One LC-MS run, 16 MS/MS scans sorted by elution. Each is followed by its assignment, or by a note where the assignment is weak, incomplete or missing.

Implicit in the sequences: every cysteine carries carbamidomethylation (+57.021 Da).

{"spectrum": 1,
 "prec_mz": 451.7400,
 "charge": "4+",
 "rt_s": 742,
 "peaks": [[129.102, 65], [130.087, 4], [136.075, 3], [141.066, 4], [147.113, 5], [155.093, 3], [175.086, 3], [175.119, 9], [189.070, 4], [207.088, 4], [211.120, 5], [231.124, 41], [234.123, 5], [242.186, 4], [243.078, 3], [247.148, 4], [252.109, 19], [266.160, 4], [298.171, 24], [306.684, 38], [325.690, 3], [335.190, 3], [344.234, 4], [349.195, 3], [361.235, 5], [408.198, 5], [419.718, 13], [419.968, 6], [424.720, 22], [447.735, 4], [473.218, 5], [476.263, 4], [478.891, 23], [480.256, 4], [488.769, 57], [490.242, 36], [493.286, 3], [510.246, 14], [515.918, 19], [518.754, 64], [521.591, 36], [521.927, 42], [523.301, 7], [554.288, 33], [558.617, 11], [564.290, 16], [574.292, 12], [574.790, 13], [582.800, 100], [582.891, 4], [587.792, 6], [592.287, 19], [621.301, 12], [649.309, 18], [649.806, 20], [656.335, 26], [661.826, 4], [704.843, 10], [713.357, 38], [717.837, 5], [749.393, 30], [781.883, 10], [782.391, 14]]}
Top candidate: LKHNFGMARPEGYRK
Estimated confidence: high
Close rivals: none
Annotation:
y1 +K: 147.113
y4 +GYR: 523.301
y6 +PE: 749.393
y8^2 +AR: 488.769
y9^2 +M: 554.288
y10^2 +G: 582.800
y11^2 +F: 656.335
y12^2 +N: 713.357
y13^2 +H: 781.883
y13^3: 521.591
y14^3 +K: 564.290
b2 +LK: 242.186
b4 +HN: 493.286
b4^2: 247.148
b6^2 +FG: 349.195
y1-H2O: 129.102
y1-NH3: 130.087
y8-NH3^2: 480.256
y10-NH3^2: 574.292
y12-NH3^2: 704.843
b3-H2O: 361.235
b4-NH3: 476.263
internal GM: 189.070
internal HN: 252.109
internal KH: 266.160
imm Y: 136.075
y13^3 13C: 521.927
y10-NH3^2 13C: 574.790
y13^2 13C: 782.391

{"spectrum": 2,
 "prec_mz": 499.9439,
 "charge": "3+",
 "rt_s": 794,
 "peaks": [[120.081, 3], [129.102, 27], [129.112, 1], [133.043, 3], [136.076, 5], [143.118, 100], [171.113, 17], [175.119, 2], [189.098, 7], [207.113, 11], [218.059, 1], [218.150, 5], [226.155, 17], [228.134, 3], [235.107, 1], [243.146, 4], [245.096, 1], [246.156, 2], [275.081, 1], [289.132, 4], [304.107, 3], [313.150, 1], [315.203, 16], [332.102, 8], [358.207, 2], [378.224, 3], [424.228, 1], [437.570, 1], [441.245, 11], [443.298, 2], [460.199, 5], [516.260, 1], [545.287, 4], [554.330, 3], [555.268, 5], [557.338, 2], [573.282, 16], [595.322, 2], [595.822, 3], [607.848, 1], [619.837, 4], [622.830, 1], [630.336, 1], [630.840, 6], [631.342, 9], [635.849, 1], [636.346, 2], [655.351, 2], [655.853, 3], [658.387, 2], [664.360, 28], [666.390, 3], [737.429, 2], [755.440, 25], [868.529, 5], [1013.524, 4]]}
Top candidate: GIGGGCKLPTNKPKA
Estimated confidence: high
Close rivals: none
Annotation:
y2 +KA: 218.150
y3 +P: 315.203
y4 +K: 443.298
y5 +N: 557.338
y6 +T: 658.387
y7 +P: 755.440
y7^2: 378.224
y8 +L: 868.529
y12^2: 635.849
y13^2 +G: 664.360
b2 +GI: 171.113
b3 +G: 228.134
y7-H2O: 737.429
y13-H2O^2: 655.351
y13-NH3^2: 655.853
a2: 143.118
internal GC: 218.059
internal KP: 226.155
internal NK: 243.146
internal GGC: 275.081
internal CK: 289.132
internal PTN: 313.150
internal GGGC: 332.102
internal PTNK: 441.245
internal PTNKPK: 666.390
imm C(cam): 133.043
y12^2 13C: 636.346

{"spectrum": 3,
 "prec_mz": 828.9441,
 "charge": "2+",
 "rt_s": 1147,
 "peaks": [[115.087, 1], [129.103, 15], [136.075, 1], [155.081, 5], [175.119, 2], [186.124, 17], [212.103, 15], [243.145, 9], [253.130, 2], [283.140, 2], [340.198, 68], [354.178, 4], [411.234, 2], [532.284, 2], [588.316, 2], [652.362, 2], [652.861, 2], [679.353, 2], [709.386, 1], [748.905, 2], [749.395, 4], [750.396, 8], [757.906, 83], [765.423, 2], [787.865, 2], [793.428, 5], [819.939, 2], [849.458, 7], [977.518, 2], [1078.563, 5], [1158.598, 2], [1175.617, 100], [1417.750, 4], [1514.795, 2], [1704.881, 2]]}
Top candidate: AAPGGKPTQVAFSQAAR
Estimated confidence: high
Close rivals: none
Annotation:
y1 +R: 175.119
y5: 532.284
y6 +F: 679.353
y7 +A: 750.396
y8 +V: 849.458
y9 +Q: 977.518
y10 +T: 1078.563
y11 +P: 1175.617
y11^2: 588.316
y12^2 +K: 652.362
y14 +GG: 1417.750
y14^2: 709.386
y15 +P: 1514.795
y15^2: 757.906
y16^2 +A: 793.428
b5: 354.178
y11-NH3: 1158.598
y15-H2O^2: 748.905
y15-NH3^2: 749.395
a2: 115.087
precursor-H2O^2: 819.939
internal PG: 155.081
internal GK: 186.124
internal PGG: 212.103
internal GGK: 243.145
internal APGG: 283.140
internal PGGK: 340.198
y12^2 13C: 652.861

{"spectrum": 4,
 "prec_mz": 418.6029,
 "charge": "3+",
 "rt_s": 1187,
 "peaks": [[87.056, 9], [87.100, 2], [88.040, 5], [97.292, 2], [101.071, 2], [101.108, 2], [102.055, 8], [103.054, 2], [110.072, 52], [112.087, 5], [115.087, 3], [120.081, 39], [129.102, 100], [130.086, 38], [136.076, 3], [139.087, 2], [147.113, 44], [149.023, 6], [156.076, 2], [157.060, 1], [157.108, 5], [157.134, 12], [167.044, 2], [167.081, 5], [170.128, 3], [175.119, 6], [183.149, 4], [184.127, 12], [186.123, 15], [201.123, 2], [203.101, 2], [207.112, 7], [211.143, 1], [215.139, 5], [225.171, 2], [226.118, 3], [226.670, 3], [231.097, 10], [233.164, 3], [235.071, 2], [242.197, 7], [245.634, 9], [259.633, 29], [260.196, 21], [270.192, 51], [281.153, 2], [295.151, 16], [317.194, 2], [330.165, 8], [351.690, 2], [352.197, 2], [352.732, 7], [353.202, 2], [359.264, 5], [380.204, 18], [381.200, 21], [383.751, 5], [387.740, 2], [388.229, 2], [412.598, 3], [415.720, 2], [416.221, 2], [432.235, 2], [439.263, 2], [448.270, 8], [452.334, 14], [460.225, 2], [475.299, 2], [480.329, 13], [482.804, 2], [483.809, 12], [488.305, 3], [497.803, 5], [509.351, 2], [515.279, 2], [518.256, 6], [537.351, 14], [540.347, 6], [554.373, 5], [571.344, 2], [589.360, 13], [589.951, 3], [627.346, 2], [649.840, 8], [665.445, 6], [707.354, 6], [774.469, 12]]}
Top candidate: RIPIGKTEVLK
Estimated confidence: high
Close rivals: none
Annotation:
y1 +K: 147.113
y2 +L: 260.196
y3 +V: 359.264
y4 +E: 488.305
y5 +T: 589.360
y7 +GK: 774.469
y7^2: 387.740
b2 +RI: 270.192
b3^2 +P: 184.127
b4 +I: 480.329
b5 +G: 537.351
b6 +K: 665.445
b7^2 +T: 383.751
b8^2 +E: 448.270
b9^2 +V: 497.803
y1-H2O: 129.102
y1-NH3: 130.086
y5-H2O: 571.344
y9-H2O^2: 483.809
y10-H2O^2: 540.347
b3-H2O^2: 175.119
b8-H2O^2: 439.263
a2: 242.197
a4: 452.334
precursor-H2O^3: 412.598
internal TEV: 330.165
imm K: 101.108
imm E: 102.055
imm R-NH3: 112.087

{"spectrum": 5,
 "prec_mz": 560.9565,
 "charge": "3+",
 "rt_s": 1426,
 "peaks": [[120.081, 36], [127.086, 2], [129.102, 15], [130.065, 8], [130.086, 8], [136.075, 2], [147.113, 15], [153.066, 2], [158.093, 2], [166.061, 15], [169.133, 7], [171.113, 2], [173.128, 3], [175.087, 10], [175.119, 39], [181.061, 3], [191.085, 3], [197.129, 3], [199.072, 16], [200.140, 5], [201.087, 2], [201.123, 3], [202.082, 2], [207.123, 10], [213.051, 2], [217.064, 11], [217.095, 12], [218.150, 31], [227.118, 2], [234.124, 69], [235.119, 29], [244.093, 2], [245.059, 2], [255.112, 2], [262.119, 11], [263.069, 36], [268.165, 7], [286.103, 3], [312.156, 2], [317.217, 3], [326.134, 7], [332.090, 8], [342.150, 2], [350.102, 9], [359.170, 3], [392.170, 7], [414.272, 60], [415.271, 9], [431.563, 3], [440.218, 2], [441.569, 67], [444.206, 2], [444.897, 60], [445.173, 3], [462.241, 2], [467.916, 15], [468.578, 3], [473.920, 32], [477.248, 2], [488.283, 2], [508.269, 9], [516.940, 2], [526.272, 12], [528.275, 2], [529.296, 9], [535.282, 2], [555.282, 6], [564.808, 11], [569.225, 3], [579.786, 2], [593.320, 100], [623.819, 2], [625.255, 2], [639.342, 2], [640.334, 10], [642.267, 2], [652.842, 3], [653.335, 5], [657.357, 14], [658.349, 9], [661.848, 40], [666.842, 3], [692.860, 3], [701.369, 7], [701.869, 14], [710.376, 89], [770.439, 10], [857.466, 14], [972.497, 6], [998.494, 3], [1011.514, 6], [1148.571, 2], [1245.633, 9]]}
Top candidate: NFPHGLGQISRPSDR
Estimated confidence: high
Close rivals: none
Annotation:
y1 +R: 175.119
y9^2: 508.269
y10^2 +L: 564.808
y11^2 +G: 593.320
y12^2 +H: 661.848
y12^3: 441.569
y13^2 +P: 710.376
y13^3: 473.920
b2 +NF: 262.119
b3 +P: 359.170
b10^2: 526.272
b12^2 +RP: 652.842
y1-NH3: 158.093
y9-NH3: 998.494
y12-NH3^2: 653.335
y13-H2O^2: 701.369
y13-NH3^2: 701.869
b3-NH3: 342.150
a2: 234.124
precursor-NH3^3: 555.282
internal GL: 171.113
internal IS-CO: 173.128
internal IS: 201.123
internal PH-CO: 207.123
internal PH: 235.119
imm F: 120.081

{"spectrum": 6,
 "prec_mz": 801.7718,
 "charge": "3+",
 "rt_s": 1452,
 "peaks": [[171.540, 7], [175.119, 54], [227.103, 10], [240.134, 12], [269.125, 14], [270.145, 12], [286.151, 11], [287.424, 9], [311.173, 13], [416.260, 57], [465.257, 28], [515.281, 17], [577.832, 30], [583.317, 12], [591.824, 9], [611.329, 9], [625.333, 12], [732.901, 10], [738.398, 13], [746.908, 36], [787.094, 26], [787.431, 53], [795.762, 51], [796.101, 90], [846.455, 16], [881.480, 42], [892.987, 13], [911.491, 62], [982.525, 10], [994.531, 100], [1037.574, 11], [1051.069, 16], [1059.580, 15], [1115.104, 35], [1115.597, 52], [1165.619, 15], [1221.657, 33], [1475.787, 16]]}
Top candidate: GPGGPPRGPRPGVPAAAPATPEIQR
Estimated confidence: fairly high
Close rivals: none
Annotation:
y1 +R: 175.119
y3 +IQ: 416.260
y8: 911.491
y9 +A: 982.525
y12 +PAA: 1221.657
y12^2: 611.329
y18^2: 892.987
b4: 269.125
b10^2: 465.257
b13^2 +PGV: 591.824
b17^2: 746.908
b20^2 +PAT: 881.480
b22^2 +PE: 994.531
b23^2 +I: 1051.069
b24^2 +Q: 1115.104
y2-NH3: 286.151
y5-NH3: 625.333
y21-NH3^2: 1059.580
b13-NH3: 1165.619
b13-NH3^2: 583.317
b17-NH3: 1475.787
b17-NH3^2: 738.398
precursor-H2O^3: 795.762
precursor-NH3^3: 796.101
internal PE: 227.103
internal PAA: 240.134
internal PAT: 270.145
internal PAAA: 311.173
b24^2 13C: 1115.597

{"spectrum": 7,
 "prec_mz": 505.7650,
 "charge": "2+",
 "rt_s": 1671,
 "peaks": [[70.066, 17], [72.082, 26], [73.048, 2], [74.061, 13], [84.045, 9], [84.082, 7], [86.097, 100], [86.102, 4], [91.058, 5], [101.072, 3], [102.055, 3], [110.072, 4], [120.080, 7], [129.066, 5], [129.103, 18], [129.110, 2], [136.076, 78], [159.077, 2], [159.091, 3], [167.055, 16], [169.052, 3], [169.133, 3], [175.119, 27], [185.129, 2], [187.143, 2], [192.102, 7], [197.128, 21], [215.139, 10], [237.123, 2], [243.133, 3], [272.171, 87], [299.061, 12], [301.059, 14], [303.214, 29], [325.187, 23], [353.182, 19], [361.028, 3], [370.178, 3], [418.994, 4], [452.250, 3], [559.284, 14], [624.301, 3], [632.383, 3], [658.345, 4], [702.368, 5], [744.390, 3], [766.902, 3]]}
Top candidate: [-17.0265]-QGALVATDPR
Estimated confidence: fairly high
Close rivals: none
Annotation:
y1 +R: 175.119
y2 +P: 272.171
y5 +ATD: 559.284
y6 +V: 658.345
b4: 353.182
b5 +V: 452.250
a1: 84.045
a4: 325.187
internal GA: 129.066
internal AL: 185.129
imm P: 70.066
imm V: 72.082
imm T: 74.061
imm L/I: 86.097
imm Q: 101.072

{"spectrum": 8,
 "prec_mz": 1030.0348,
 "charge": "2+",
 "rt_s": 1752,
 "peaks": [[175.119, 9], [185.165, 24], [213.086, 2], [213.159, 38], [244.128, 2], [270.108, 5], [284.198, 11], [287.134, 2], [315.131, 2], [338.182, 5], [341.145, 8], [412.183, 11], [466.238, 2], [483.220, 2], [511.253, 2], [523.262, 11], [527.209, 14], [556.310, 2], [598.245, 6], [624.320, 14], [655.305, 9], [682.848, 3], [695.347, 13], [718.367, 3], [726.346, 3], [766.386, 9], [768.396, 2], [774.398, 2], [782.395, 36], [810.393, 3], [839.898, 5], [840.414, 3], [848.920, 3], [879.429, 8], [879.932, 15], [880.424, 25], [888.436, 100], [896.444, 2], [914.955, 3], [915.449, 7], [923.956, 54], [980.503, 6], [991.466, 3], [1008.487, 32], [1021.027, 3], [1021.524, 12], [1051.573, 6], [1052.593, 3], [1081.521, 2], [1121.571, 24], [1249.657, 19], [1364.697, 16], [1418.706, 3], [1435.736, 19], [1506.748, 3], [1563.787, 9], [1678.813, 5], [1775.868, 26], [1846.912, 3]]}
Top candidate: VIAPDGAADKIQNAATGQYR
Estimated confidence: high
Close rivals: none
Annotation:
y1 +R: 175.119
y2 +Y: 338.182
y3 +Q: 466.238
y4 +G: 523.262
y5 +T: 624.320
y6 +A: 695.347
y7 +A: 766.386
y8 +N: 880.424
y9 +Q: 1008.487
y10 +I: 1121.571
y11 +K: 1249.657
y12^2 +D: 682.848
y14 +AA: 1506.748
y15 +G: 1563.787
y15^2: 782.395
y16 +D: 1678.813
y16^2: 839.898
y17 +P: 1775.868
y17^2: 888.436
y18 +A: 1846.912
y18^2: 923.956
y19^2 +I: 980.503
b2 +VI: 213.159
b3 +A: 284.198
b9: 810.393
b11 +KI: 1051.573
b14 +QNA: 1364.697
b15 +A: 1435.736
y9-NH3: 991.466
y17-H2O^2: 879.429
y17-NH3^2: 879.932
y18-H2O^2: 914.955
y18-NH3^2: 915.449
b15-NH3: 1418.706
a2: 185.165
precursor-H2O^2: 1021.027
precursor-NH3^2: 1021.524
internal PD: 213.086
internal DK: 244.128
internal PDG: 270.108
internal TGQ: 287.134
internal DGAA: 315.131
internal APDG: 341.145
internal PDGAA: 412.183
internal PDGAAD: 527.209

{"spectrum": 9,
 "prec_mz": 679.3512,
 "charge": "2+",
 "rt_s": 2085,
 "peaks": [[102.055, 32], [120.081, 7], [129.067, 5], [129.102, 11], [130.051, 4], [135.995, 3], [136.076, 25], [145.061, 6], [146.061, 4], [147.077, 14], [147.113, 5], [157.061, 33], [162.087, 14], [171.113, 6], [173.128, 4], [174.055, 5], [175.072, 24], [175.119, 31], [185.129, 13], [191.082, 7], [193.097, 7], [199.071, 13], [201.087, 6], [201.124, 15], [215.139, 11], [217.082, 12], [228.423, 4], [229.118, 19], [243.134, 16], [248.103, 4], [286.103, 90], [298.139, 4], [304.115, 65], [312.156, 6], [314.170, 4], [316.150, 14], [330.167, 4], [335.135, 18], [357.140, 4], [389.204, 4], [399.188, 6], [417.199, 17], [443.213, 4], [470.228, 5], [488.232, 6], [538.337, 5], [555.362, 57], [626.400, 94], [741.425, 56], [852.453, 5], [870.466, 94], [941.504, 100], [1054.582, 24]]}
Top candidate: SSELAEDAPALVR
Estimated confidence: high
Close rivals: none
Annotation:
y1 +R: 175.119
y5: 555.362
y6 +A: 626.400
y7 +D: 741.425
y8 +E: 870.466
y9 +A: 941.504
y10 +L: 1054.582
b2 +SS: 175.072
b3 +E: 304.115
b4 +L: 417.199
b5 +A: 488.232
y5-NH3: 538.337
y8-H2O: 852.453
b2-H2O: 157.061
b3-H2O: 286.103
b4-H2O: 399.188
b5-H2O: 470.228
a2: 147.077
a4: 389.204
internal LA: 185.129
internal SE-H2O: 199.071
internal AE: 201.087
internal EL-CO: 215.139
internal SE: 217.082
internal EL: 243.134
internal SEL-H2O: 312.156
internal ELA: 314.170
internal SEL: 330.167
internal ELAE: 443.213
imm E: 102.055

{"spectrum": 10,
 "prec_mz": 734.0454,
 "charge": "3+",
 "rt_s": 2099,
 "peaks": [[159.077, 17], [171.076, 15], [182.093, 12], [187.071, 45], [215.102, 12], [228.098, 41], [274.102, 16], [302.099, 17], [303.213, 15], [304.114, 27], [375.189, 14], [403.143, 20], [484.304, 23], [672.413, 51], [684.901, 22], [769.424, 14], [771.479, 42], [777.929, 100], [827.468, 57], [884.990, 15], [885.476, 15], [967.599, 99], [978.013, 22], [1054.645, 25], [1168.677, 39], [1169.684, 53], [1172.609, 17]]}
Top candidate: GSTGEDVGESLNSPVVQQLRK
Estimated confidence: high
Close rivals: none
Annotation:
y2 +RK: 303.213
y5 +QQL: 672.413
y6 +V: 771.479
y8 +PV: 967.599
y8^2: 484.304
y9 +S: 1054.645
y10 +N: 1168.677
y12^2 +SL: 684.901
y14^2 +GE: 777.929
y15^2 +V: 827.468
y16^2 +D: 884.990
y18^2 +GE: 978.013
y14-NH3^2: 769.424
b3-H2O: 228.098
internal TG: 159.077
internal GE: 187.071
internal DV: 215.102
internal GES: 274.102
internal GED: 302.099
internal TGED: 403.143
y10 13C: 1169.684

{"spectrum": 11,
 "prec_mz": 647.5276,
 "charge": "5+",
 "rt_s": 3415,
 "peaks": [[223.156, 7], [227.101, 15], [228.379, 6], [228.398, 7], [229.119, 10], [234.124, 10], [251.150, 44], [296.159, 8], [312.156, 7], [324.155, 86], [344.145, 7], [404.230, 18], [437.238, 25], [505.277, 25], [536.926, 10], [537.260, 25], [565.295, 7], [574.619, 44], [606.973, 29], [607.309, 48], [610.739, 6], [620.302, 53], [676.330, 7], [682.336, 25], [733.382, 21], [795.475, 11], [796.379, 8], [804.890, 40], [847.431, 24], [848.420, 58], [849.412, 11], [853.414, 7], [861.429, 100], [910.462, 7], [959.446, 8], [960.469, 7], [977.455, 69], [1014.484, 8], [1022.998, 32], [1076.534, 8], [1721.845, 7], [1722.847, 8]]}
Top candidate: LHSNYFRPGGVHQDLPPELVEDIDTWAK
Estimated confidence: fairly high
Close rivals: none
Annotation:
y3 +WAK: 404.230
y4 +T: 505.277
y5 +D: 620.302
y6 +I: 733.382
y7 +D: 848.420
y8 +E: 977.455
y9 +V: 1076.534
b2 +LH: 251.150
b14^2: 804.890
b14^3: 536.926
b15 +L: 1721.845
b15^2: 861.429
b15^3: 574.619
b16^3 +P: 606.973
b18^2 +PE: 1022.998
b18^3: 682.336
b24^3: 910.462
y8-H2O: 959.446
y15-H2O: 1722.847
b14-NH3^2: 796.379
b18-NH3^2: 1014.484
a2: 223.156
internal PE: 227.101
internal DL: 229.119
internal PPE: 324.155
internal VED: 344.145
internal LPPE: 437.238
b16^3 13C: 607.309

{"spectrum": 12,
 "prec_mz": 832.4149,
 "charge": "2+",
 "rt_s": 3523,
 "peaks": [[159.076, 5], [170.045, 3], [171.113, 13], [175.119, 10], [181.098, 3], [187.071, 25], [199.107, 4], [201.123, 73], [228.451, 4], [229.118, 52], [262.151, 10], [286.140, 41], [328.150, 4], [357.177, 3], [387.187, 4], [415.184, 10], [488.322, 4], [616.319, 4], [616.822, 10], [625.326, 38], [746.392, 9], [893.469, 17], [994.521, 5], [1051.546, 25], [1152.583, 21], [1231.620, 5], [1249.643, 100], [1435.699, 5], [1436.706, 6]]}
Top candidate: DLGEPTGTFEELISR
Estimated confidence: high
Close rivals: none
Annotation:
y1 +R: 175.119
y2 +S: 262.151
y4 +LI: 488.322
y6 +EE: 746.392
y7 +F: 893.469
y8 +T: 994.521
y9 +G: 1051.546
y10 +T: 1152.583
y11 +P: 1249.643
y11^2: 625.326
y13 +GE: 1435.699
b2 +DL: 229.118
b3 +G: 286.140
b4 +E: 415.184
y11-H2O: 1231.620
y11-H2O^2: 616.319
y11-NH3^2: 616.822
a2: 201.123
a4: 387.187
internal TG: 159.076
internal LG: 171.113
internal PT-H2O: 181.098
internal GE: 187.071
internal PT: 199.107
internal EPT: 328.150
internal PTGT: 357.177
y13 13C: 1436.706

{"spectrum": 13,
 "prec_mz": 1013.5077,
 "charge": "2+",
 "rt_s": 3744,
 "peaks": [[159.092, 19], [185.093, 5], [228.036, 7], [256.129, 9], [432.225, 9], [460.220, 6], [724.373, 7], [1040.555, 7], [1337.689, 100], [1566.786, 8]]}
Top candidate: TTAWTQPEAAFAGLAATYR
Estimated confidence: low
Close rivals: none
Annotation:
y10: 1040.555
y13 +PEA: 1337.689
y15 +TQ: 1566.786
b4: 460.220
y14-H2O^2: 724.373
b2-H2O: 185.093
b3-H2O: 256.129
a4: 432.225
imm W: 159.092

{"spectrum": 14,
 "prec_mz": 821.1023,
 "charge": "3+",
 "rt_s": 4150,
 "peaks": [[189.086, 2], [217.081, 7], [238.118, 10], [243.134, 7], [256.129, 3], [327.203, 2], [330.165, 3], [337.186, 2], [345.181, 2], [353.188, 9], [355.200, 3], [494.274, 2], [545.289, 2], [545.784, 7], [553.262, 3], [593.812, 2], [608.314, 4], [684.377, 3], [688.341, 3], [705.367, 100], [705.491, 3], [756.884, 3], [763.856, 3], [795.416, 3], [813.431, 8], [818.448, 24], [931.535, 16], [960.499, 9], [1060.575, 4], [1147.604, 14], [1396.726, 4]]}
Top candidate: AKEELLEFPGTVSELLPNATFR
Estimated confidence: fairly high
Close rivals: none
Annotation:
y4: 494.274
y5 +N: 608.314
y6 +P: 705.367
y6^2: 353.188
y7 +L: 818.448
y8 +L: 931.535
y9 +E: 1060.575
y10 +S: 1147.604
b7: 813.431
b8 +F: 960.499
y6-NH3: 688.341
b7-H2O: 795.416
b14-H2O^2: 756.884
internal SE-CO: 189.086
internal SE: 217.081
internal PGT-H2O: 238.118
internal EL: 243.134
internal PGT: 256.129
internal SEL: 330.165
internal PGTV: 355.200

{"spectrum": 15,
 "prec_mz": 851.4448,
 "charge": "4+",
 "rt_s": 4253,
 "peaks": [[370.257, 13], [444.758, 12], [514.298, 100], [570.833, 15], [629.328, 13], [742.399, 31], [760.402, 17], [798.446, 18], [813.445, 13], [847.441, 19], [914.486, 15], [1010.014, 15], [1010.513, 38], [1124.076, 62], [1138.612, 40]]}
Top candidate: GSDRVVLAPSCSLLHTPIDLDLETALDPEIR
Estimated confidence: fairly high
Close rivals: none
Annotation:
y4: 514.298
y5 +D: 629.328
y6 +L: 742.399
y7 +A: 813.445
y8 +T: 914.486
b8: 798.446
b16^2: 847.441
b19^2 +PID: 1010.014
b21^2 +LD: 1124.076
y10-H2O: 1138.612

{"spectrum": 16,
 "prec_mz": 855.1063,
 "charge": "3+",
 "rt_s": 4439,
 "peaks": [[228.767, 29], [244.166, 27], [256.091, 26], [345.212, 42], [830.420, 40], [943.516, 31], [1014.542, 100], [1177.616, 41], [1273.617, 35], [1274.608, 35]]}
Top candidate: RMTLEQAIAYIEDDELVEVTPK
Estimated confidence: fairly high
Close rivals: none
Annotation:
y2 +PK: 244.166
y3 +T: 345.212
y11: 1273.617
b7: 830.420
b9 +IA: 1014.542
b10 +Y: 1177.616

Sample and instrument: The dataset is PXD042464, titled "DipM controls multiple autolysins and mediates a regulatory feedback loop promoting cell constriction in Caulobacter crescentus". Sample source (organism): Caulobacter vibrioides. Sample details: strain: NA1000 derivative; material: cells; extract: anti-FLAG co-immunoprecipitation after formaldehyde crosslinking. Digestion protease: trypsin. Instrument = Q Exactive Plus; fragmentation = HCD.